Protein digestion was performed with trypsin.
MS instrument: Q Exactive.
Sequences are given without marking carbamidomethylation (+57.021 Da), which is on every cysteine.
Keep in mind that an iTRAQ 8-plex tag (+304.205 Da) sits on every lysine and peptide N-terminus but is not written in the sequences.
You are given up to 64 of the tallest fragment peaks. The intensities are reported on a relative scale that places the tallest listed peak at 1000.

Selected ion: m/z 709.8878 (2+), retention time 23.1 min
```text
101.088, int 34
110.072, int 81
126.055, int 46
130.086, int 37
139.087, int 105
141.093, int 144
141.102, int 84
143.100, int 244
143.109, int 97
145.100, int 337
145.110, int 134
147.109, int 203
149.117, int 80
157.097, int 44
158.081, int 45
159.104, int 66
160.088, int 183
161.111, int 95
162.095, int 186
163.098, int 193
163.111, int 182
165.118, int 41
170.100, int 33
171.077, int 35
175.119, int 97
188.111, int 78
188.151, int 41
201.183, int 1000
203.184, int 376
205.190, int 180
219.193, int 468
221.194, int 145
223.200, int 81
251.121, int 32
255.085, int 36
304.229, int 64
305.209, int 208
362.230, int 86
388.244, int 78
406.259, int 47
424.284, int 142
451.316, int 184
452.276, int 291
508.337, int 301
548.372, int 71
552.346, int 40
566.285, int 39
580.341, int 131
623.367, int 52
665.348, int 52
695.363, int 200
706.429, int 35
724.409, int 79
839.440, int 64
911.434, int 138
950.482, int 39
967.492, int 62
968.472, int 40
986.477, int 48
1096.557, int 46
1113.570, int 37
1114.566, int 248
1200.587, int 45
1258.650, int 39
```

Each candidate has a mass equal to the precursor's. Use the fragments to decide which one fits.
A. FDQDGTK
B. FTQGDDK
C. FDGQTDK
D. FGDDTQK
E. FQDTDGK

E
b and y ions matched to peaks: 6 for A, 4 for B, 4 for C, 4 for D and 11 for E.

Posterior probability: 0.99
Ions assigned:
m/z 508.337: y2
m/z 452.276: b1
m/z 305.209: intact tag
m/z 695.363: b3
m/z 451.316: y1
m/z 424.284: a1
m/z 911.434: b5
m/z 580.341: b2
m/z 724.409: y4
m/z 839.440: y5
m/z 967.492: y6
m/z 623.367: y3
m/z 552.346: a2
m/z 968.472: b6
m/z 950.482: y6-NH3